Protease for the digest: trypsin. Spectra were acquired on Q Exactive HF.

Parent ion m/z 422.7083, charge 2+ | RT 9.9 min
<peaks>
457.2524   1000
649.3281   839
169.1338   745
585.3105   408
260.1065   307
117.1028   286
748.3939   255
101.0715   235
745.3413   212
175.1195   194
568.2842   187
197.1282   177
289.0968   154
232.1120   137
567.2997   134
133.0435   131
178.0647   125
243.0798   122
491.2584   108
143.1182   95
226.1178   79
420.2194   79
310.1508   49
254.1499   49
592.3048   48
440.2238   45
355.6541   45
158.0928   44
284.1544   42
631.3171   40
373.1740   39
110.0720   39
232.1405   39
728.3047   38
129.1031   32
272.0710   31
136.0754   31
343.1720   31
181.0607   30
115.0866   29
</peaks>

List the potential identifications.
VC[Carbamidomethyl]QPQGR, high

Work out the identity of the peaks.
175.12  y1
232.14  y2
457.25  y4
585.31  y5
745.34  y6
373.17  y6++
260.11  b2
158.09  y1-NH3
343.17  y3-NH3
440.22  y4-NH3
568.28  y5-NH3
232.11  a2
101.07  imm. Q
133.04  imm. C(cam)

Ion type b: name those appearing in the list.
b2.

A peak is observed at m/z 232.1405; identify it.
m/z 232.1405 is identified as y2, representing the last 2 residues (GR), charge 1+.